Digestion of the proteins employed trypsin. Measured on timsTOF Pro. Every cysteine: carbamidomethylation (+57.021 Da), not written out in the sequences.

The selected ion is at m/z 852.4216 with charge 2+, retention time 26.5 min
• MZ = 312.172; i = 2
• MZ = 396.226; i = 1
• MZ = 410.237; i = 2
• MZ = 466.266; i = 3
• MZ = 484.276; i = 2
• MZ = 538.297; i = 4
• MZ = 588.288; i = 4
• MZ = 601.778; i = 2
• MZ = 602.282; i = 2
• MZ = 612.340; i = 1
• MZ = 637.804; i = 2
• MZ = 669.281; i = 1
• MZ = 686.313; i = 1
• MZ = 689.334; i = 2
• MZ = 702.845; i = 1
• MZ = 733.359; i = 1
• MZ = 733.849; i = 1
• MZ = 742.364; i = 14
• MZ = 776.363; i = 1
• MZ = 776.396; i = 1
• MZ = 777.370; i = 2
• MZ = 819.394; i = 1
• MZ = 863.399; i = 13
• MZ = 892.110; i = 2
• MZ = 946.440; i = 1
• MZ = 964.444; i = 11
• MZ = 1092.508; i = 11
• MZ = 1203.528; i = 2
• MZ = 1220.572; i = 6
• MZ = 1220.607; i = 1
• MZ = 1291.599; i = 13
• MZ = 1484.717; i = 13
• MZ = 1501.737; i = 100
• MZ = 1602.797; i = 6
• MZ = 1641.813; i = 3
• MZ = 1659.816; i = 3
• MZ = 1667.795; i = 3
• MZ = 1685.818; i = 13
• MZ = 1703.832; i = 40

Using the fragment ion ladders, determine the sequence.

Precursor m/z = 852.4216, charge = 2+, neutral mass = 1702.829 Da.

y series | from C-terminus | start H2O + H+ (19.018):
y 588.288: +569.270 = a gap, left open
y 689.334: +101.046 = T
y 776.363: +87.029 = S
y 863.399: +87.036 = S
y 964.444: +101.045 = T
y 1092.508: +128.064 = Q
y 1220.572: +128.064 = Q
y 1291.599: +71.027 = A
y 1501.737: +210.138 = a gap that could be L/I + P
y 1602.797: +101.060 = T
Remaining mass between the last y ion and MH+: 101.04 = T

The b series goes from the N-terminus, and its starting value is a proton (1.007):
b 484.276: +483.269 = a gap, left open
b 612.340: +128.064 = Q

Together the steps give TT[210.138]AQQTSST[569.270], with each open stretch written as its mass.

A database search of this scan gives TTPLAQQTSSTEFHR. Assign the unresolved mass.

Gap 210.138 -> PL (210.137)
Gap 569.270 -> EFHR (569.271)
The peptide's calculated mass is 1702.827 Da.

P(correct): 99%
Assigned peaks:
588.288 → y(4)
689.334 → y(5)
776.363 → y(6)
863.399 → y(7)
964.444 → y(8)
1092.508 → y(9)
1220.572 → y(10)
1291.599 → y(11)
702.845 → y(12)^2
1501.737 → y(13)
1602.797 → y(14)
484.276 → b(5)
612.340 → b(6)
946.440 → y(8)-H2O
1203.528 → y(10)-NH3
601.778 → y(10)-H2O^2
1484.717 → y(13)-NH3
742.364 → y(13)-H2O^2
466.266 → b(5)-H2O
1703.832 → precursor
410.237 → internal PLAQ
538.297 → internal PLAQQ
602.282 → y(10)-H2O^2 13C